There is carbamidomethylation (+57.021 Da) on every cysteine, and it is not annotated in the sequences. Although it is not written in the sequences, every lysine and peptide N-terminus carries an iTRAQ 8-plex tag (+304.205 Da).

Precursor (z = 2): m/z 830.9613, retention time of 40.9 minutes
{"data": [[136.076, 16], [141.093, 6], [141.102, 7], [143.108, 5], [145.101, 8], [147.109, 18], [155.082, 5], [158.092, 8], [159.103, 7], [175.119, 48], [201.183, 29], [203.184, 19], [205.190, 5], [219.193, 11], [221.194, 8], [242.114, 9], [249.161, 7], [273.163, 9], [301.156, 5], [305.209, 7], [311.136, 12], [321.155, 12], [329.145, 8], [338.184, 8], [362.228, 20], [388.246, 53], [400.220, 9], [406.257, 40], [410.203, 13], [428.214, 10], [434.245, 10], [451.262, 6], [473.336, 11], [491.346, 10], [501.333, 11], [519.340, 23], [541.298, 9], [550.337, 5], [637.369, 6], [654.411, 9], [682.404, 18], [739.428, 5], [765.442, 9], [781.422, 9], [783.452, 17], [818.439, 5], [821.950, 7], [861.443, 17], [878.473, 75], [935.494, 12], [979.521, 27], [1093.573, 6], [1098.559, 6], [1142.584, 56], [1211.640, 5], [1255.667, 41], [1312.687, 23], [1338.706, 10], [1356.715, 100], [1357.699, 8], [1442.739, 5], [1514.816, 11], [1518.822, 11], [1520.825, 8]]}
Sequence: TIYTPGSSVLYR
Confidence: 0.99
Calculated mass: 1659.9139 Da; Precursor error: -3.5 ppm; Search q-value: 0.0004; Observed mass: 1659.908 Da; Order not fixed by the main ion series: G6-S7
Fragment matches: 136.08 imm. Y, 155.08 internal PG, 158.09 y1-NH3, 175.12 y1, 242.11 internal PGS, 321.16 y2-NH3, 329.15 internal PGSS, 338.18 y2, 406.26 b1, 428.21 internal PGSSV, 434.25 y3-NH3, 451.26 y3, 491.35 a2, 501.33 b2-H2O, 519.34 b2, 541.30 internal PGSSVL, 550.34 y4, 637.37 y5, 654.41 a3, 682.40 b3, 765.44 b4-H2O, 781.42 y7, 783.45 b4, 821.95 parent-H2O²⁺, 861.44 y8-NH3, 878.47 y8, 979.52 y9, 1093.57 b8-H2O, 1142.58 y10, 1255.67 y11

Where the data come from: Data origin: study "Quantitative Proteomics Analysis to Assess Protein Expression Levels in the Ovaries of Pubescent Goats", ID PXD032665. Sample: Capra hircus. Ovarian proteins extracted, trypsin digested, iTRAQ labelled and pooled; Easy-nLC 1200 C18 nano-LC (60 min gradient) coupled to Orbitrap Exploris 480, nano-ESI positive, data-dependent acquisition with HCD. Sample details: strain: Anhui white goat; material: ovary; itraq mix: prepubertal and pubertal ovaries. Protein cleavage by trypsin.